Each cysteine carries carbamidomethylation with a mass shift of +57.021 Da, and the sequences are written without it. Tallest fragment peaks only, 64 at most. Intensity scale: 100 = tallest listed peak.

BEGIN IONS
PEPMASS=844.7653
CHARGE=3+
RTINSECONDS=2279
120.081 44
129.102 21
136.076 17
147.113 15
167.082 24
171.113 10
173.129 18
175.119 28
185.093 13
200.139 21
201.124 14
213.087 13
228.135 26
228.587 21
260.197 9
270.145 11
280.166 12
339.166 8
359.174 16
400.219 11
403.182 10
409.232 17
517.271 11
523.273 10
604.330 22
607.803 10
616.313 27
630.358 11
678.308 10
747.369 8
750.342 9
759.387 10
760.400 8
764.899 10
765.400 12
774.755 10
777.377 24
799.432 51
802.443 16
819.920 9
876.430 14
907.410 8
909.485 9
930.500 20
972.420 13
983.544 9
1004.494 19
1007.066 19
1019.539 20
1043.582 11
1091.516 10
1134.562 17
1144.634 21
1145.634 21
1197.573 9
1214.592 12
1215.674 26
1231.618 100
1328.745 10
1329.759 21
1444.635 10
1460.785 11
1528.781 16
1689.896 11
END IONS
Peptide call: SSLDFQVVQPSLPDSNTITQDLK (99%)
Modifications: none; Error: -0.6 ppm; Intensity explained: 39%; Backbone bonds with an ion: 10 of 22; Protein match: Centrosome-associated protein ALMS1 (ALMS1, Q8TCU4); Location: 3121-3143; Neutral mass: 2531.274 Da; Order not fixed by the main ion series: S1-D4, F5-Q6, V8-Q9, P10-L12, S15-I18, T19-D21
Assignments:
- y1, 147.113
- y2, 260.197
- y5, 604.330
- y9, 1019.539
- y10, 1134.562
- y11, 1231.618
- y11²⁺, 616.313
- y14, 1528.781
- y14²⁺, 764.899
- b4, 403.182
- b6, 678.308
- b7, 777.377
- b9, 1004.494
- y1-H2O, 129.102
- y11-NH3, 1214.592
- y11-NH3²⁺, 607.803
- y15-H2O²⁺, 819.920
- b3-H2O, 270.145
- imm F, 120.081
- y14²⁺ iso1, 765.400
Further peaks fit a co-eluting peptide: NLMLATLQQEGLLSR (2+), giving y1 175.119, b2 228.135, b3 359.174, y7 802.443, y8 930.500, y9 1043.582, y10 1144.634, y11 1215.674, y12 1328.745

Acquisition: Sample origin: Homo sapiens. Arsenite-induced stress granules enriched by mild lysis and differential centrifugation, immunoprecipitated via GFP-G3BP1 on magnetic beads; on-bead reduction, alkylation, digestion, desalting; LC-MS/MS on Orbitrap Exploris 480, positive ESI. Proteins were digested with trypsin. Fragmentation was carried out by HCD, with Orbitrap Exploris 480 as the instrument.